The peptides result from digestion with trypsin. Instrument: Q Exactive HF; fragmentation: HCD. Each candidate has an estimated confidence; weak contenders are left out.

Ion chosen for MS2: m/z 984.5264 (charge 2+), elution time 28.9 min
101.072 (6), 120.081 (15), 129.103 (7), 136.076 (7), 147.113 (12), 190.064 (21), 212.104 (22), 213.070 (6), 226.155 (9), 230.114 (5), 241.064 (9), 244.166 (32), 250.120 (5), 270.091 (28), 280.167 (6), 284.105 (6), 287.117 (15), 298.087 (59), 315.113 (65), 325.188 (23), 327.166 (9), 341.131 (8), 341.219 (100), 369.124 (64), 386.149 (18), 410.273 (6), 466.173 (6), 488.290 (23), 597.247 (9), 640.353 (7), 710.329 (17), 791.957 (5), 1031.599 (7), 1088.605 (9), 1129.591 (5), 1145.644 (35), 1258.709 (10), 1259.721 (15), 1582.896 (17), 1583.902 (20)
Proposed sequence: [Carbamidomethyl]-C[Carbamidomethyl]PAPNLLGGPSVFIFPPK
Certainty: 0.70
Precursor neutral mass: 1967.038 Da
Assignments:
y1 147.11
y2 244.17
y3 341.22
y4 488.29
y9 1031.60
y10 1088.61
y11 1145.64
y12 1258.71
y15 1582.90
y15++ 791.96
b2 315.11
b3 386.15
b5 597.25
b6 710.33
y1-H2O 129.10
y2-H2O 226.16
a1 190.06
a2 287.12
int PN 212.10
int PNL 325.19
imm F 120.08
y12 isotope 1259.72
y15 isotope 1583.90